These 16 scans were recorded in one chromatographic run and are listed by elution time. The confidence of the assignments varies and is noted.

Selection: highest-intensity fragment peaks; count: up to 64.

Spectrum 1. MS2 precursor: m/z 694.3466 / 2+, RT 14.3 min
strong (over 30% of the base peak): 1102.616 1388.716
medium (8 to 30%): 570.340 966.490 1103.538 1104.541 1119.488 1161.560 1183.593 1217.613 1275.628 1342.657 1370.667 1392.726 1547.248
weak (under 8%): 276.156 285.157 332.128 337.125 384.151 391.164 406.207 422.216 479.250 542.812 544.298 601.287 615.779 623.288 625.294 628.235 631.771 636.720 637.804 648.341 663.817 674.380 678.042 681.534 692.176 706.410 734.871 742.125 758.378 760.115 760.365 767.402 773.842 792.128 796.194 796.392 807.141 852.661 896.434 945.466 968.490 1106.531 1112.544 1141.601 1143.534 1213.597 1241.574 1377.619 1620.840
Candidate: no peptide assigned

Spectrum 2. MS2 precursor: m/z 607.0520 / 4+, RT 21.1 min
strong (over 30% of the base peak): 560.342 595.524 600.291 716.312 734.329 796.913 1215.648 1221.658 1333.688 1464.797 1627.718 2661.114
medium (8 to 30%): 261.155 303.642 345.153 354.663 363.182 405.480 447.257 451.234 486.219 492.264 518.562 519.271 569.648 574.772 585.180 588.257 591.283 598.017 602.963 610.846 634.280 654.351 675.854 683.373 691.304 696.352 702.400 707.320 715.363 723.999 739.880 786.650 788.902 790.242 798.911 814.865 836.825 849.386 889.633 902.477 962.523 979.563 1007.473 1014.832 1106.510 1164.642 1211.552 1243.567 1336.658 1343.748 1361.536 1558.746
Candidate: AHYGGFTVQNE(cam)ANKYQISVNK
Certainty: 0.35
Fragment ions: 734.329 [b7], 716.312 [b7-H2O], 560.342 [y5], 796.913 [y13^2], 1333.688 [y11-NH3], 1164.642 [y10], 979.563 [y8], 962.523 [y8-NH3], 675.854 [y11^2], 1243.567 [b11-H2O], 261.155 [y2], 447.257 [y4], 486.219 [b5]

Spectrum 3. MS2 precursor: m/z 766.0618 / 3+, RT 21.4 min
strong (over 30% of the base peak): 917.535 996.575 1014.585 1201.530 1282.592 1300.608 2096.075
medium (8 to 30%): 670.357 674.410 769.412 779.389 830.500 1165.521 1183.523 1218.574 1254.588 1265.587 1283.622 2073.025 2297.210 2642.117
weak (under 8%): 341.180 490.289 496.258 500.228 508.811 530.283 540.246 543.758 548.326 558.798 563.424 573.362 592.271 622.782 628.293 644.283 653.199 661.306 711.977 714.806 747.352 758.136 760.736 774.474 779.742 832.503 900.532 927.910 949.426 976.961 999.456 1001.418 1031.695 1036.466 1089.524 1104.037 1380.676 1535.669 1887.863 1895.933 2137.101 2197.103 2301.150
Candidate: VTTVASHTSDSD(-h2o)VPSGVTEVVVK
Certainty: 0.40
Alternative assignments: VTT(-h2o)VASHTSDSDVPSGVTEVVVK [0.10]; VT(-h2o)TVASHTSDSDVPSGVTEVVVK [0.10]; VTTVASHT(-h2o)SDSDVPSGVTEVVVK [0.10]
Fragment ions for the leading candidate: 1014.585 [y10], 996.575 [y10-H2O], 1282.592 [b13], 917.535 [y9], 1165.521 [b12-H2O], 674.410 [y6], 1183.523 [b12], 830.500 [y8], 548.326 [y11-H2O^2], 1895.933 [y19], 2197.103 [y22], 573.362 [y5], 341.180 [internal-VPSG], 543.758 [b11^2], 592.271 [b12^2]

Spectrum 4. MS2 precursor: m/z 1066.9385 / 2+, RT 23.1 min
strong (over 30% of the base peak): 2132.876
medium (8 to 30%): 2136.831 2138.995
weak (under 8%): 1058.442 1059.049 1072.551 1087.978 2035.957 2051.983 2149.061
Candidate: C(pyrocam)C(cam)PDYESFC(cam)AEVKDNKK
Certainty: 0.30
Fragment ions: 2132.876 [precursor], 1058.442 [precursor-NH3^2]

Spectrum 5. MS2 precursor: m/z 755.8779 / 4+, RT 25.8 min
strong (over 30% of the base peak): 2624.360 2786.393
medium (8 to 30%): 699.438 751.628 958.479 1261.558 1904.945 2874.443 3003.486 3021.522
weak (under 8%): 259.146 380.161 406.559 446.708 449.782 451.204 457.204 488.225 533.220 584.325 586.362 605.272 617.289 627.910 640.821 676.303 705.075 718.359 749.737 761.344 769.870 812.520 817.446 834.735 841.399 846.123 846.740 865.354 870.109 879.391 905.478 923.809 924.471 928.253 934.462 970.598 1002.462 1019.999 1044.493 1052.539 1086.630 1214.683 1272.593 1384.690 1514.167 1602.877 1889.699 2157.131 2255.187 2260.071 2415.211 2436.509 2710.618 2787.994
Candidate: FSYSSGHVHLSSEN(deam)KFQNSAILTIQPK
Certainty: 0.35
Alternative assignments: FSYSSGHVHLSSENKFQN(deam)SAILTIQPK [0.30]; FSYSSGHVHLSSENKFQ(deam)NSAILTIQPK [0.10]
Fragment ions for the leading candidate: 2786.393 [y25], 2874.443 [b26], 958.479 [y26^3], 699.438 [y6], 751.628 [precursor-NH3^4], 1602.877 [y14], 2255.187 [y20], 1384.690 [y25-H2O^2], 586.362 [y5], 970.598 [y9], 846.123 [y23^3], 1002.462 [b9], 380.161 [b3-H2O], 812.520 [y7]

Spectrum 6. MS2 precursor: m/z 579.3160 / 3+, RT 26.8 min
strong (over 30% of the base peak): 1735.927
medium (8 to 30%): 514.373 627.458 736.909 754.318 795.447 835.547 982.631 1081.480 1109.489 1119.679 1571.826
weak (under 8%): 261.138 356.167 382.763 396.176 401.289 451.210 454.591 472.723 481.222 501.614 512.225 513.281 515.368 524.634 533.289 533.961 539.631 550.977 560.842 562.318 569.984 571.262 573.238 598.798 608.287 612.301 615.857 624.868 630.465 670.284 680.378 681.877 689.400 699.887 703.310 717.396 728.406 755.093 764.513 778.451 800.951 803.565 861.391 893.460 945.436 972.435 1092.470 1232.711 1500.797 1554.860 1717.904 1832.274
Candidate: unknown

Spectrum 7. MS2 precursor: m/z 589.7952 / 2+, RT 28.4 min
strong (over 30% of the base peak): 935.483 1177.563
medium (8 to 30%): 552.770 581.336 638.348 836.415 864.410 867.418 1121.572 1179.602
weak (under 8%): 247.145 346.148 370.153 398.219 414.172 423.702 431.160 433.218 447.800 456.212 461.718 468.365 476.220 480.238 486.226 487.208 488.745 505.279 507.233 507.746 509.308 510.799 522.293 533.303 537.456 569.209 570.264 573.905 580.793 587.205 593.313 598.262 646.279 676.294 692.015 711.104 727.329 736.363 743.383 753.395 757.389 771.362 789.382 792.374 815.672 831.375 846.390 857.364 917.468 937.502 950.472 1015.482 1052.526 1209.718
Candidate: GWVT(-h2o)DGFSSLK
Certainty: 0.60
Alternative assignments: GWVTD(-h2o)GFSSLK [0.30]
Fragment ions for the leading candidate: 935.483 [y9], 552.770 [y10-NH3^2], 638.348 [y6], 836.415 [y8], 581.336 [y5], 1121.572 [y10], 917.468 [y9-H2O], 580.793 [precursor-H2O^2], 598.262 [b6], 736.363 [y7-NH3], 727.329 [b7-H2O], 570.264 [a6]

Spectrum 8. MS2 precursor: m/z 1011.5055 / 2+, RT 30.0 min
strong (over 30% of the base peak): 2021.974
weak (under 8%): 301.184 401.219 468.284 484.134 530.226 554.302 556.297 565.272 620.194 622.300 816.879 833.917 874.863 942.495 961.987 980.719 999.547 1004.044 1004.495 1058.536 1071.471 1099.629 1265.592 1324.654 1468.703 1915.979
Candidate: VQEAH(cam)LTEDQIFYFPK
Certainty: 0.15
Alternative assignments: (cam)-VQEAHLTEDQIFYFPK [0.10]; VQE(cam)AHLTEDQIFYFPK [0.05]
Fragment ions for the leading candidate: 1468.703 [b12], 961.987 [y15^2], 942.495 [y7], 622.300 [b5], 554.302 [y4]

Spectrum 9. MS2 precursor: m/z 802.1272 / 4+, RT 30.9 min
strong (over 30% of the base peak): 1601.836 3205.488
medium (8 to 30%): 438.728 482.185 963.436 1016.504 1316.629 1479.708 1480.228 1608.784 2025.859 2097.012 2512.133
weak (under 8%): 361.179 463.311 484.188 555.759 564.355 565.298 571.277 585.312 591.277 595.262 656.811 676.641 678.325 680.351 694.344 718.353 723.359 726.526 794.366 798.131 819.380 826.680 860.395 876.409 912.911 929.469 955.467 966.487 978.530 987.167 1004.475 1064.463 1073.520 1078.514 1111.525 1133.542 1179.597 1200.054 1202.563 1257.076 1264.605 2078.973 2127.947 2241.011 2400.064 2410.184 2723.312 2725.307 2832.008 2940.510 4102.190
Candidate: C(cam)SPHLVLSALTSDNHGATYAFSGTH(cam)YWR
Certainty: 0.70
Fragment ions: 3205.488 [precursor], 1479.708 [y26^2], 963.436 [y7], 438.728 [b8-H2O^2], 482.185 [b4], 2512.133 [y22], 595.262 [b5], 718.353 [y4], 2127.947 [y18], 819.380 [y5], 1200.054 [y21^2], 2241.011 [y19], 2078.973 [b20-NH3], 876.409 [y6], 591.277 [y9^2], 555.759 [y8^2], 1179.597 [b11], 694.344 [b6], 1004.475 [b19-NH3^2], 912.911 [y15^2], 1064.463 [y18^2]

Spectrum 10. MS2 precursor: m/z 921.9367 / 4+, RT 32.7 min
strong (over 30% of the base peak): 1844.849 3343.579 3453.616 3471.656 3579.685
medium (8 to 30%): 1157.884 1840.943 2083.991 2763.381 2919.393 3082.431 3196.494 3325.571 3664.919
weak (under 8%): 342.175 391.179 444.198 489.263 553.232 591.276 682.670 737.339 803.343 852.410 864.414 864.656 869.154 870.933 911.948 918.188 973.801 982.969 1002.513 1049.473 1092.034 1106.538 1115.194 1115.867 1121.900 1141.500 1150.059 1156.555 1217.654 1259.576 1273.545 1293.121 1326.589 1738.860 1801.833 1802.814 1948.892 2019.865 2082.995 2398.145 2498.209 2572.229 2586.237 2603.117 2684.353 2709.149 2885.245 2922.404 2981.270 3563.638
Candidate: no peptide assigned

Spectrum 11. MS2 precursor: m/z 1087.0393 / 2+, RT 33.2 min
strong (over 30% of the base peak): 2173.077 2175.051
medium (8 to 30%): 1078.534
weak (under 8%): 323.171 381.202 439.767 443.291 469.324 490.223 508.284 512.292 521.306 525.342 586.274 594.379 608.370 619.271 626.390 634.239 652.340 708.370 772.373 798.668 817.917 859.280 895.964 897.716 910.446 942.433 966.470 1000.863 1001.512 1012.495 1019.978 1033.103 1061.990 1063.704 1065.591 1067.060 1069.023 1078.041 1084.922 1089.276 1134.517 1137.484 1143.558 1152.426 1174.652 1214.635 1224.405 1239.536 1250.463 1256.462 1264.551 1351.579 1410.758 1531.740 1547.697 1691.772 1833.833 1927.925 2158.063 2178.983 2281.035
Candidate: ILLQGTPVAQM(ox)TEDAVDAER
Certainty: 0.30
Alternative assignments: ILLQGTPVAQM(ox)TEDAIDGER [0.10]
Fragment ions for the leading candidate: 2173.077 [precursor], 1078.534 [precursor-NH3^2], 1547.697 [y14], 1833.833 [y17], 1078.041 [precursor-H2O^2], 490.223 [y4], 525.342 [b5], 1351.579 [y12], 608.370 [b6-H2O], 626.390 [b6]

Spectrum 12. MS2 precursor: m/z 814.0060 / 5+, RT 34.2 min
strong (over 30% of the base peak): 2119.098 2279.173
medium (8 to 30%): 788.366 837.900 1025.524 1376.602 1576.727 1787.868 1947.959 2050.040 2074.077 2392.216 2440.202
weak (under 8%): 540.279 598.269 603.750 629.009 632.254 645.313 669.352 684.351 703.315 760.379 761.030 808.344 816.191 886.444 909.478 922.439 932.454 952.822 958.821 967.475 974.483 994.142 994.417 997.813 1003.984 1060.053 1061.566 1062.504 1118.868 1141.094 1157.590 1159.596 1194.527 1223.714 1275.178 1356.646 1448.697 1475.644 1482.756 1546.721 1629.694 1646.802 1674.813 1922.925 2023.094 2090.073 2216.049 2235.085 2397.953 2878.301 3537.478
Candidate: KAPDAGGC(cam)LHADPDLGVLC(cam)PT(-h2o)GC(cam)QLQEALLQQERPIR
Certainty: 0.25
Alternative assignments: KAPDAGGC(cam)LHADPDLGVLC(cam)PTGC(cam)QLQE(-h2o)ALLQQERPIR [0.15]
Fragment ions for the leading candidate: 2119.098 [y18], 2279.173 [y19], 1787.868 [b18], 788.366 [b16^2], 2392.216 [y20], 837.900 [b17^2], 760.379 [y19^3], 1646.802 [y29-NH3^2], 1223.714 [y10], 1060.053 [y18^2], 1674.813 [b17], 909.478 [y7-NH3], 703.315 [b14^2], 540.279 [b6]

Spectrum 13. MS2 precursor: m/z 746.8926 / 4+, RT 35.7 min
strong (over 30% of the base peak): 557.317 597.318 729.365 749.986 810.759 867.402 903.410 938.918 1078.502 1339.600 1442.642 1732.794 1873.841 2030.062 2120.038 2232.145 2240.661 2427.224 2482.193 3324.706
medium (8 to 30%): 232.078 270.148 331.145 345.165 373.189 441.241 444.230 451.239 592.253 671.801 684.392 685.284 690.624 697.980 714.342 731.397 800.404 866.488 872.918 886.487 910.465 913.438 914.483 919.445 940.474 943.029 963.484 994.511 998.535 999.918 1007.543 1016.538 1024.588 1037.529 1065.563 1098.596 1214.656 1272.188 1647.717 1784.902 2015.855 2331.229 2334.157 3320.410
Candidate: not identified

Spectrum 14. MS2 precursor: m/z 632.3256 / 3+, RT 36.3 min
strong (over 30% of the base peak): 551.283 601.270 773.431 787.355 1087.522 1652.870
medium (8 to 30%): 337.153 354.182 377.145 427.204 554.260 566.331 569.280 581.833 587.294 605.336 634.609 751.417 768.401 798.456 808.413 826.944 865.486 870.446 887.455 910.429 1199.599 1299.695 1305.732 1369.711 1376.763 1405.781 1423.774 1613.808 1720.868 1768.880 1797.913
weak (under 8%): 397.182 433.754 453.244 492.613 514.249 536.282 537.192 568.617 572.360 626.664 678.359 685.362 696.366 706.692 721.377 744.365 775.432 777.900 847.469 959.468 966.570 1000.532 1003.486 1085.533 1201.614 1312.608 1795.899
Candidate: VGSPNAAVLWLWSSHN(deam)R
Certainty: 0.95
Fragment ions: 787.355 [y6], 601.270 [y5], 551.283 [y14^3], 1720.868 [b16], 1199.599 [y9], 427.204 [y3], 354.182 [internal-PNAA], 566.331 [internal-PNAAVL], 1369.711 [y11], 777.900 [y13^2], 514.249 [y4], 685.362 [y11^2], 1795.899 [y16], 696.366 [b8], 678.359 [b8-H2O], 626.664 [precursor-NH3^3]

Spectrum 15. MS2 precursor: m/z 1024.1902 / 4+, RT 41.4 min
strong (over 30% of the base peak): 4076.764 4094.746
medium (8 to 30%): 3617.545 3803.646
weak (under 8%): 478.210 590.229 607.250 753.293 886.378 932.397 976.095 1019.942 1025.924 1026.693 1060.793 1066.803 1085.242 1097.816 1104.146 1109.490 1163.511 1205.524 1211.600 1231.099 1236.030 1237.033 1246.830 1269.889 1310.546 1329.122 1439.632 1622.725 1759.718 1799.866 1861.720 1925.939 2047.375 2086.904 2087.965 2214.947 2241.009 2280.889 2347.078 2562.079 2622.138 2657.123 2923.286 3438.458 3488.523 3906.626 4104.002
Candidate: QYWEYQFQHQPSQEEC(cam)EGSSLSAVFEHFAM(ox)MQ(-nh3)R
Certainty: 0.10
Alternative assignments: QYWEYQFQHQPSQ(-nh3)EEC(cam)EGSSLSAVFEHFAMM(ox)QR [0.10]; QYWEYQFQHQPSQEEC(cam)EGSSLSAVFEHFAMM(ox)Q(-nh3)R [0.10]
Fragment ions for the leading candidate: 2047.375 [precursor^2], 590.229 [b4-NH3], 2280.889 [b17-NH3], 1019.942 [precursor-NH3^4], 1310.546 [b9], 1622.725 [b12], 478.210 [b3], 2214.947 [y19], 607.250 [b4], 753.293 [b5-NH3]

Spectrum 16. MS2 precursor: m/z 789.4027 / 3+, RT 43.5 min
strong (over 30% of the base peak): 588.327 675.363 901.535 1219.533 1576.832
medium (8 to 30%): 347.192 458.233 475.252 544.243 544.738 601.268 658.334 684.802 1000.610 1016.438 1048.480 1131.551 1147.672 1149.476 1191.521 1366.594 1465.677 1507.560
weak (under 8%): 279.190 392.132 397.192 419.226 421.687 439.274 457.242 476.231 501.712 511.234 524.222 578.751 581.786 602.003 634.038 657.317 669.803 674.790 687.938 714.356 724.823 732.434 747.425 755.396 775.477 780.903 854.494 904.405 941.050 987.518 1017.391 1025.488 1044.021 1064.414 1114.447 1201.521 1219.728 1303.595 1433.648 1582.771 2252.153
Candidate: N(deam)NNEKDM(ox)ALTAFVLISLQEAK
Certainty: 0.65
Alternative assignments: NN(deam)NEKDM(ox)ALTAFVLISLQEAK [0.15]; NNN(deam)EKDM(ox)ALTAFVLISLQEAK [0.05]
Fragment ions for the leading candidate: 901.535 [y8], 675.363 [y6], 1219.533 [b11], 588.327 [y5], 1147.672 [y10], 601.268 [b5], 1465.677 [b13], 458.233 [y4-NH3], 1000.610 [y9], 475.252 [y4], 1366.594 [b12], 658.334 [y6-NH3], 347.192 [y3], 524.222 [b9^2], 724.823 [b13-NH3^2], 674.790 [b12-H2O^2], 419.226 [internal-TAFV], 457.242 [y4-H2O], 1201.521 [b11-H2O]

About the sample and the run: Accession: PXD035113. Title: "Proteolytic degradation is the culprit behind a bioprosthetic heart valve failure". In terms of species, the sample is from Homo sapiens. The study asks which factors drive structural valve deterioration of bioprosthetic heart valves fixed with ethylene glycol diglycidyl ether (EGDE) instead of glutaraldehyde. Proteomes of EGDE-treated bioprosthetic valves explanted because of structural valve deterioration were compared with native aortic valves excised for calcific aortic valve disease. Leaflet tissue homogenised in T-PER with protease inhibitors, acetone precipitation, urea, DTT/iodoacetamide, trypsin digestion, C18 ZipTip desalting; nanoUHPLC C18 (Bruker Fifteen column), timsTOF Pro DDA-PASEF, positive mode. Protease: trypsin.